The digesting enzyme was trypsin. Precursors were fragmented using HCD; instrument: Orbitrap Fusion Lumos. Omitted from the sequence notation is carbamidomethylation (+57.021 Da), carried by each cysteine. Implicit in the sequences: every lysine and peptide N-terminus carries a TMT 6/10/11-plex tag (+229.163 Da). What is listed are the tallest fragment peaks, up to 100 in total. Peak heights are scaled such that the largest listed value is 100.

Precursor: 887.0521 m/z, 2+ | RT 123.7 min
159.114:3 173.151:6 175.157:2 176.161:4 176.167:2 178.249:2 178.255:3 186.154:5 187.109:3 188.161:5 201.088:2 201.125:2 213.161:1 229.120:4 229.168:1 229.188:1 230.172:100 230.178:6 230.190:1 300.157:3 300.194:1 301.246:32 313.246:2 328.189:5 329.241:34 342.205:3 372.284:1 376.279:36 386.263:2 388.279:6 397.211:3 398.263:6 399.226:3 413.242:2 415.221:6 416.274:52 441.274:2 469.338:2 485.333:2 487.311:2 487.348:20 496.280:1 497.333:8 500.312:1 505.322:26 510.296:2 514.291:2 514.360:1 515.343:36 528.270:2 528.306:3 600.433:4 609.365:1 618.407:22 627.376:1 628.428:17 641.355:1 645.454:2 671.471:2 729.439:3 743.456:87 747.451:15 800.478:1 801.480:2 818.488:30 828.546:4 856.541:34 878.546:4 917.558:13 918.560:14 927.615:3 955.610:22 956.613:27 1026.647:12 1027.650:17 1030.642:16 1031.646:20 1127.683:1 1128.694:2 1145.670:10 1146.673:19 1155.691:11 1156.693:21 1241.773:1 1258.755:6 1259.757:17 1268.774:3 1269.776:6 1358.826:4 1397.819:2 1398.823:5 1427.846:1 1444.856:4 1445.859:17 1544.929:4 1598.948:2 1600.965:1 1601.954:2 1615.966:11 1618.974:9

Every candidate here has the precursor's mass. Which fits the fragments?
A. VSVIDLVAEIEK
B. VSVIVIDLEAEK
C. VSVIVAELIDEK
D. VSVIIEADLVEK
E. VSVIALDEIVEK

Answer: A

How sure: almost certain, 99%
Peak assignments: {"376.28": "y1", "505.32": "y2", "618.41": "y3", "747.45": "y4", "818.49": "y5", "917.56": "y6", "1030.64": "y7", "1145.67": "y8", "1258.76": "y9", "1444.86": "y11", "329.24": "b1", "416.27": "b2", "515.34": "b3", "628.43": "b4", "743.46": "b5", "856.54": "b6", "955.61": "b7", "1026.65": "b8", "1155.69": "b9", "1268.77": "b10", "1397.82": "b11", "487.31": "y2-H2O", "729.44": "y4-H2O", "800.48": "y5-H2O", "398.26": "b2-H2O", "497.33": "b3-H2O", "301.25": "a1", "388.28": "a2", "487.35": "a3", "600.43": "a4", "828.55": "a6", "927.62": "a7", "159.11": "int. SV-CO", "187.11": "int. SV", "201.09": "int. AE", "201.13": "int. ID-CO", "213.16": "int. VI", "229.12": "int. ID", "300.16": "int. VAE", "300.19": "int. SVI", "328.19": "int. VID", "342.21": "int. IDL", "399.23": "int. DLVA", "413.24": "int. LVAE", "415.22": "int. SVID", "441.27": "int. VIDL", "230.17": "cleaved tag", "918.56": "y6 isotope", "1031.65": "y7 isotope"}